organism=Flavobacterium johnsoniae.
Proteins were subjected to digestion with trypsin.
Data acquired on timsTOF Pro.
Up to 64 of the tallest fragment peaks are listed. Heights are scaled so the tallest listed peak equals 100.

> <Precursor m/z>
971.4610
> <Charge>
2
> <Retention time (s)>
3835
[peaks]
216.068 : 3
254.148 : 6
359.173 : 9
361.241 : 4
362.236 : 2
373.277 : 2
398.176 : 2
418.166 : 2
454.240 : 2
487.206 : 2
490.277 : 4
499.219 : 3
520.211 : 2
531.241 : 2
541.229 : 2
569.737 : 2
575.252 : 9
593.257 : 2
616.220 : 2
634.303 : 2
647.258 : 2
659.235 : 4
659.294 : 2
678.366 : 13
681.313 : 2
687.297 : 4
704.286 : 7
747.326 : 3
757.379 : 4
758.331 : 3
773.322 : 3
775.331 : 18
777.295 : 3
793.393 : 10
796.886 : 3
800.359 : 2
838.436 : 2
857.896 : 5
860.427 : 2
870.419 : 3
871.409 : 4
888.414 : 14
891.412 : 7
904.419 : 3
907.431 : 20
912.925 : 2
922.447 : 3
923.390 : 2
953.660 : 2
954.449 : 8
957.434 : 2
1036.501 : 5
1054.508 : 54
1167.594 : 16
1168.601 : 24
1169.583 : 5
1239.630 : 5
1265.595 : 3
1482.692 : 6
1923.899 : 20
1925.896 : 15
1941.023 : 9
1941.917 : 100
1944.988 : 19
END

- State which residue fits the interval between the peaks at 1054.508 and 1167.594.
  Gap 113.086: leucine or isoleucine (L/I), residue mass 113.084.

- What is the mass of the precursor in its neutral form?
  That works out to 1940.907 Da: (m/z − 1.00728) × 2.

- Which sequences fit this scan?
  VQMTDEAIFNDTSETIK, probability 0.99

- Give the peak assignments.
  359.173 b3; 361.241 y3; 575.252 b5; 678.366 y6; 704.286 b6; 775.331 b7; 793.393 y7; 857.896 y15 2+; 870.419 b8-H2O; 888.414 b8; 907.431 y8; 912.925 y16-H2O 2+; 1036.501 y9-H2O; 1054.508 y9; 1167.594 y10; 1482.692 y13; 1941.917 prec

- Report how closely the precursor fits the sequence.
  The expected m/z is 971.4591, making the error +1.9 ppm.